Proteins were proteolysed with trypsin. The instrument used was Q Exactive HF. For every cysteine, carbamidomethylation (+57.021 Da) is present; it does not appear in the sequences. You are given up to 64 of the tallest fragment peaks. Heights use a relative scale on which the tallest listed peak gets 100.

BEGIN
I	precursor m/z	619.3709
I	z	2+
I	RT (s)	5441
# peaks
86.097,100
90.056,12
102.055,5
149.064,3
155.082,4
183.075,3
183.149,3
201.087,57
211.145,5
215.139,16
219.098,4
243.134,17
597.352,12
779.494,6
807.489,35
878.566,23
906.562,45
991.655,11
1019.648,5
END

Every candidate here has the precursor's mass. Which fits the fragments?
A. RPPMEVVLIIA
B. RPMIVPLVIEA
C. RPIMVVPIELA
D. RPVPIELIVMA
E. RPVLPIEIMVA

B fits best. For the b and y ions, the match counts are 1 for A, 6 for B, 3 for C, 1 for D and 1 for E.

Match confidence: confident, 99%
Ion assignments:
- immonium L/I, 86.097
- y1, 90.056
- immonium E, 102.055
- internal-PL-28, 183.149
- y2-18, 201.087
- internal-PL, 211.145
- internal-IE-28, 215.139
- y2, 219.098
- internal-IE, 243.134
- b5, 597.352
- a7, 779.494
- b7, 807.489
- a8, 878.566
- b8, 906.562
- a9, 991.655
- b9, 1019.648